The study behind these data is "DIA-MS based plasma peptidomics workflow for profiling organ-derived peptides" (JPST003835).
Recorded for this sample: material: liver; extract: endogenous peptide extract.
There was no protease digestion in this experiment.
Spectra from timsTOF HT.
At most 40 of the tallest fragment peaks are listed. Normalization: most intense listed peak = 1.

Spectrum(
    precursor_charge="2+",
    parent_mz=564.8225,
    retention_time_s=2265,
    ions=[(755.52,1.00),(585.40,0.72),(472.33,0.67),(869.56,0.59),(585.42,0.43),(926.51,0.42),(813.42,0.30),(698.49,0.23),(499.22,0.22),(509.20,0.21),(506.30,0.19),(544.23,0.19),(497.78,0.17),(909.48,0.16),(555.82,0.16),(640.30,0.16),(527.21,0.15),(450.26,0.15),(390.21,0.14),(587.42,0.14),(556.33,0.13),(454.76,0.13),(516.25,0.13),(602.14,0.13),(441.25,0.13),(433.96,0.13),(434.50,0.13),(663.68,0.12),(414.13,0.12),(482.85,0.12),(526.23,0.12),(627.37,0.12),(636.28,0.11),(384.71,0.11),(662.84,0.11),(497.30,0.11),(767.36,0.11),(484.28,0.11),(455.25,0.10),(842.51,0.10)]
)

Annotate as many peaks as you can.
472.33 y4 | 585.40 y5 | 698.49 y6 | 755.52 y7 | 869.56 y8 | 544.23 b6 | 813.42 b8 | 926.51 b9 | 484.28 y9-NH3 2+ | 414.13 b5-NH3 | 526.23 b6-H2O | 527.21 b6-NH3 | 640.30 b7-NH3 | 909.48 b9-NH3 | 455.25 b9-NH3 2+ | 516.25 a6 | 555.82 precursor-H2O 2+

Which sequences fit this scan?
GSDNGIIRLLA
Match probability: 99%